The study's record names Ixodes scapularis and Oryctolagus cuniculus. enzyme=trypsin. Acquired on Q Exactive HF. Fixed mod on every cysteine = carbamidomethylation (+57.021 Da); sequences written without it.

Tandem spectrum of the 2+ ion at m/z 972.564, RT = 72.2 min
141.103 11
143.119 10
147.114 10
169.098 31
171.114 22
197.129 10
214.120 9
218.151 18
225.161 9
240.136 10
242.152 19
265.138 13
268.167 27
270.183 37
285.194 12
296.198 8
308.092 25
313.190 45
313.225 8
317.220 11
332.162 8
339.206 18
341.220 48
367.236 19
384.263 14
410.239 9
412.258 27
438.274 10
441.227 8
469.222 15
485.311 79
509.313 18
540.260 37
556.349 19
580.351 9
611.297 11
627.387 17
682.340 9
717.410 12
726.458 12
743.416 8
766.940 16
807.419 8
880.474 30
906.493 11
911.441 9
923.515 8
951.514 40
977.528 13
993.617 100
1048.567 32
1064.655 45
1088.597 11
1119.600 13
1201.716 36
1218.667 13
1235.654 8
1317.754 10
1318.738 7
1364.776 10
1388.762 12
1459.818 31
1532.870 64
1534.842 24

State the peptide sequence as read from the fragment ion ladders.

Converting the precursor at m/z 972.564 (2+) to neutral mass gives 1943.113 Da.

The y-ion series, read from the C-terminus, with a start of 19.018 (water plus a proton):
y1 147.114: +128.096 = K
y2 218.151: +71.037 = A
y3 317.220: +99.069 = V
y5 485.311: +168.091 = tentatively A + P, order unknown
y6 556.349: +71.038 = A
y7 627.387: +71.038 = A
y8 726.458: +99.071 = V
y(n) 993.617: +267.159 = a stretch that the mass alone does not identify
y(n) 1064.655: +71.038 = A
y(n) 1201.716: +137.061 = H
y(n) 1364.776: +163.060 = Y
y(n) 1532.870: +168.094 = tentatively A + P, order unknown
The last y ion falls 411.25 short of MH+, which corresponds to a stretch that the mass alone does not identify

b ions, from the N-terminus, starting at a proton (1.007):
b2 171.114: +170.107 = tentatively A + V, or G + L/I, order unknown
b3 270.183: +99.069 = V
b4 341.220: +71.037 = A
b5 412.258: +71.038 = A
b6 509.313: +97.055 = P
b7 580.351: +71.038 = A
b8 743.416: +163.065 = Y
b9 880.474: +137.058 = H
b10 951.514: +71.040 = A
b11 1048.567: +97.053 = P
b12 1119.600: +71.033 = A
b13 1218.667: +99.067 = V
b(n) 1459.818: +241.151 = tentatively L/I + Q, order unknown

Partial sequence: [170.107 Da]VAAPAYHAPAVVAA[168.091 Da]VAK.

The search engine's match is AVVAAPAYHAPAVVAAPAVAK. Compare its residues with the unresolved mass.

170.107 Da is AV, whose residues add up to 170.106.
168.091 Da is PA, whose residues add up to 168.090.
Whole peptide: calculated 1943.099 Da, measured 1943.113.

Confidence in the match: 0.99
What each peak is:
- AP-28 internal, 141.103
- a2, 143.119
- y1, 147.114
- AP internal, 169.098
- b2, 171.114
- y2, 218.151
- AAP internal, 240.136
- VAA internal, 242.152
- PAV internal, 268.167
- b3, 270.183
- a4, 313.225
- y3, 317.220
- PAY internal, 332.162
- VAAP internal, 339.206
- b4, 341.220
- PAVV internal, 367.236
- a5, 384.263
- b5, 412.258
- PAVVA internal, 438.274
- PAYH internal, 469.222
- y5, 485.311
- b6, 509.313
- PAYHA internal, 540.260
- y6, 556.349
- b7, 580.351
- y7, 627.387
- y8, 726.458
- b8, 743.416
- y16^2, 766.940
- b9, 880.474
- a10, 923.515
- b10, 951.514
- y11, 993.617
- b11, 1048.567
- y12, 1064.655
- b12, 1119.600
- y13, 1201.716
- b13, 1218.667
- y14, 1364.776
- b16, 1459.818
- y16, 1532.870